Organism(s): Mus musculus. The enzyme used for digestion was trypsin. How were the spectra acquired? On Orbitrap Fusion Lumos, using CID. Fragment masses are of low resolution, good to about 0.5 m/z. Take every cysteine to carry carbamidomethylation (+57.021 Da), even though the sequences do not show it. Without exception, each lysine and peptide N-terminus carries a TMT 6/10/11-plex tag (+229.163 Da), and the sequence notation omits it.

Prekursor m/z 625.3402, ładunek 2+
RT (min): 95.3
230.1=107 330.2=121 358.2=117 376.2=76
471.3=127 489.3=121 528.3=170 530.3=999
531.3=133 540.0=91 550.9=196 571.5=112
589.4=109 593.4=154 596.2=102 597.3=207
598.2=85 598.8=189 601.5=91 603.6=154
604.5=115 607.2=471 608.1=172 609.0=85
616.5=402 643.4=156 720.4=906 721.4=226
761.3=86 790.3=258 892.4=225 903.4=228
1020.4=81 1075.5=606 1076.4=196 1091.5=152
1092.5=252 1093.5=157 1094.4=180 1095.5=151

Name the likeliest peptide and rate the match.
{"QGDIFLGDR": "high, 99%"}

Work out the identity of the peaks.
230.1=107 [unknown] 330.2=121 [a(1)+] 358.2=117 [b(1)+] 376.2=76 [unknown]
471.3=127 [unknown] 489.3=121 [unknown] 528.3=170 [unknown] 530.3=999 [b(3)+]
531.3=133 [b(3)+ isotope] 540.0=91 [unknown] 550.9=196 [unknown] 571.5=112 [unknown]
589.4=109 [unknown] 593.4=154 [unknown] 596.2=102 [unknown] 597.3=207 [unknown]
598.2=85 [unknown] 598.8=189 [unknown] 601.5=91 [unknown] 603.6=154 [unknown]
604.5=115 [unknown] 607.2=471 [y(5)+] 608.1=172 [y(5)+ isotope] 609.0=85 [unknown]
616.5=402 [precursor-H2O++] 643.4=156 [b(4)+] 720.4=906 [y(6)+] 721.4=226 [y(6)+ isotope]
761.3=86 [unknown] 790.3=258 [b(5)+] 892.4=225 [y(8)+] 903.4=228 [b(6)+]
1020.4=81 [unknown] 1075.5=606 [b(8)+] 1076.4=196 [b(8)+ isotope] 1091.5=152 [unknown]
1092.5=252 [unknown] 1093.5=157 [unknown] 1094.4=180 [unknown] 1095.5=151 [unknown]

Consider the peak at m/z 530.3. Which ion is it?
m/z 530.3, ion b(3)+, the first 3 residues (QGD), charge 1+.

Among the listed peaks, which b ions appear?
b1, b3, b4, b5, b6 and b8.